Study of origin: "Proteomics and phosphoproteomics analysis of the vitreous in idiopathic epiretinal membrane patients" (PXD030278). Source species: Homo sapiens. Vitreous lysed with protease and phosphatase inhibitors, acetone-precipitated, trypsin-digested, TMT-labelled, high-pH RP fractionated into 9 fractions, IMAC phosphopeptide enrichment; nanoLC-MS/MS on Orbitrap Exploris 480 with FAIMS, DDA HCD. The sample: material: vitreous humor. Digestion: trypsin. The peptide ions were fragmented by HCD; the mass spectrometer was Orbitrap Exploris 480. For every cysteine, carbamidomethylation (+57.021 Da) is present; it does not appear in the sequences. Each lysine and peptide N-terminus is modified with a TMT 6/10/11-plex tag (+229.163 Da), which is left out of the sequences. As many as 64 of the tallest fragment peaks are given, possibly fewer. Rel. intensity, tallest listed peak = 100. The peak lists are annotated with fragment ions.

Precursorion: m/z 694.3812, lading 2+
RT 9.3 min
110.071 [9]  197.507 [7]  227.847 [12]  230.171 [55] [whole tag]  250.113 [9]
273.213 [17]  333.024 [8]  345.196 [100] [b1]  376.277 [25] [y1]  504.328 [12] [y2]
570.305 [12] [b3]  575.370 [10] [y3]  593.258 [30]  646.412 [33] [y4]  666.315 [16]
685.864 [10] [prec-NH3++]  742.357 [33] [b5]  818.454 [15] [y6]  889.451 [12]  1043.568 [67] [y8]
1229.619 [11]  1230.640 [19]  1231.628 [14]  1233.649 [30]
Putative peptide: DPQGDAAQK, secure, 99%
Chemical formula: C53[13C]8H100N14[15N]2O20
Explained intensity: 66%
Cleavages seen: 6 of 8
Source protein: Alpha-1-antitrypsin (SERPINA1, P01009)
Organism: Homo sapiens
Observed mass: 1386.748 Da
Specificity: one end was not made by the enzyme
Order not shown by the fragments: P2-Q3, G4-D5